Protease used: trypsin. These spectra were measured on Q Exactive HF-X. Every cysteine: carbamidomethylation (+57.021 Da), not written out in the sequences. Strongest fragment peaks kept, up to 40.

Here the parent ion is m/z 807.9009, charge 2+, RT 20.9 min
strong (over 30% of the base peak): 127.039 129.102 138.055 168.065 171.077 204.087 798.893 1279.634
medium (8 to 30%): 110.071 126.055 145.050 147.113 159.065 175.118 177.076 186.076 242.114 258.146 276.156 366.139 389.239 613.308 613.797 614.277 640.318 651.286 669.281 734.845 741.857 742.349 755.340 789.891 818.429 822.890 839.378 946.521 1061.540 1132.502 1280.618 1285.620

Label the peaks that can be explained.
147.113 → y1 +K
276.156 → y2 +E
389.239 → y3 +L
818.429 → y7
946.521 → y8 +K
1061.540 → y9 +D
1285.620 → y11 +SH
669.281 → b6
613.797 → b11(2+)
734.845 → b13(2+) +LE
129.102 → y1-H2O
258.146 → y2-H2O
651.286 → b6-H2O
798.893 → precursor-H2O(2+)
110.071 → imm H

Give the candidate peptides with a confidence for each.
ESISHDKATQELEK
Chance of being right: 0.99

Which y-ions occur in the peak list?
y1, y2, y3, y7, y8, y9 and y11.